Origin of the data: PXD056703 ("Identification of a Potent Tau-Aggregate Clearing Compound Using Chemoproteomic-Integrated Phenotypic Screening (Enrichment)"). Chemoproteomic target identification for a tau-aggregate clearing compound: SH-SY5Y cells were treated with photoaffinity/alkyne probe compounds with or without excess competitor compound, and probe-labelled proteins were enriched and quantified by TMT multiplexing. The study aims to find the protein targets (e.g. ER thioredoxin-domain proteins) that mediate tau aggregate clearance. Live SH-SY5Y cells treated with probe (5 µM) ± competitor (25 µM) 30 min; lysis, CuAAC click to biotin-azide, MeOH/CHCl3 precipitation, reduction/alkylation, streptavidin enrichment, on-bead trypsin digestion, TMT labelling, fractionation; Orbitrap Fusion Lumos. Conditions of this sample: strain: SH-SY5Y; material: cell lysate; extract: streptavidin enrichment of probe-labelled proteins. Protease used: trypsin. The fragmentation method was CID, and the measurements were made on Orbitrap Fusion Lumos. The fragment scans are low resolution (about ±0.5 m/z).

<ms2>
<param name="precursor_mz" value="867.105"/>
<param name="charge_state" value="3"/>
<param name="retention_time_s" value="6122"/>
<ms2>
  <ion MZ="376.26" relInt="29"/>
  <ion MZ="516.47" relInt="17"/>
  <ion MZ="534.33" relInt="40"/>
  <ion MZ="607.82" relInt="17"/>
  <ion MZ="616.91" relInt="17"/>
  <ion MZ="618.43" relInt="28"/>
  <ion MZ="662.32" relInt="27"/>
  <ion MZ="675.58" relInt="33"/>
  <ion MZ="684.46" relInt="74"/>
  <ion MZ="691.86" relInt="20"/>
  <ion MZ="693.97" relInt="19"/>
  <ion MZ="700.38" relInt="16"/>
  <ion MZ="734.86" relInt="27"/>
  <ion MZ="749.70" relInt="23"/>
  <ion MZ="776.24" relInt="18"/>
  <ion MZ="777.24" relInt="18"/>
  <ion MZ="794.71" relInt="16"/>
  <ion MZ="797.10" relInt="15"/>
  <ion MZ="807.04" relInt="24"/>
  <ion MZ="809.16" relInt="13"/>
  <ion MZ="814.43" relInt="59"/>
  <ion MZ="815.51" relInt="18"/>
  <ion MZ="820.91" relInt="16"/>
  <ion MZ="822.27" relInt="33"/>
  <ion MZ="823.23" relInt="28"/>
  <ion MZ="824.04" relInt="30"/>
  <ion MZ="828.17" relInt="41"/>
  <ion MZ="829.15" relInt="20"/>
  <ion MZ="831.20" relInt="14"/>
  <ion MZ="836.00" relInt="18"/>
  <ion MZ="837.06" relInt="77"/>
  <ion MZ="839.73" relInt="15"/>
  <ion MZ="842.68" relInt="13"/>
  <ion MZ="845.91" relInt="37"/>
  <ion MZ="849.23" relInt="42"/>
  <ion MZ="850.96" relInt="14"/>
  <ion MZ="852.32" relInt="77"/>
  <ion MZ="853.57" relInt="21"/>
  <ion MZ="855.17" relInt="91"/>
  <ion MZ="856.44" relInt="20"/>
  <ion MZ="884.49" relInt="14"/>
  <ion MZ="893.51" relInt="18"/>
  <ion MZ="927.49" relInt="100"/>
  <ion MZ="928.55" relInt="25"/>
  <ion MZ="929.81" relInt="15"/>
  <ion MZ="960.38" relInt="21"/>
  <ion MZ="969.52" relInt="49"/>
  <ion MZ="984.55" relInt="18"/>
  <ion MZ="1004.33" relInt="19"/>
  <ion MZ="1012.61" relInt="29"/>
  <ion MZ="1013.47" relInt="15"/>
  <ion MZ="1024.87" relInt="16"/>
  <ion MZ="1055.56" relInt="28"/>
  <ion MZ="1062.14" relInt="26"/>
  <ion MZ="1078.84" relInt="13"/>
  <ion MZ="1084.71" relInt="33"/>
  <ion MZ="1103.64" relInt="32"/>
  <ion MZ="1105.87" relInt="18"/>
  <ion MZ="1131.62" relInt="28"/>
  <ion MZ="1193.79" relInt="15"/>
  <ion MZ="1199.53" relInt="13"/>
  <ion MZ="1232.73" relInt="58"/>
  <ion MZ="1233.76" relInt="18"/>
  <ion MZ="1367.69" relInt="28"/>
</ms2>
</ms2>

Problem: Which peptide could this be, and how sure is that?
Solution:
- (tmt)-LQM(ox)PVLGM(ox)TPADDFC(cam)QGTK(tmt) 99%

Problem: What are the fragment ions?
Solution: 927.49: b6, 837.06: y13²⁺, 684.46: y10²⁺, 814.43: b5, 1232.73: b9, 969.52: y6, 534.33: y3, 822.27: y5, 1084.71: y7, 1103.64: b18-H2O²⁺ or a8, 376.26: y1, 1367.69: y10, 1131.62: b8, 618.43: b3, 734.86: y11²⁺, 662.32: y4, 1062.14: b17²⁺, 928.55: b6+i, 807.04: b13-H2O²⁺, 691.86: b11-H2O²⁺, 1233.76: b9+i, 984.55: b7, 815.51: b5+i, 893.51: y14²⁺, 616.91: b9²⁺, 607.82: b9-H2O²⁺, 1199.53: y8

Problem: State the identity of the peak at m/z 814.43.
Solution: That's b5 at m/z 814.43, in other words the first 5 residues (LQMPV), charge 1+.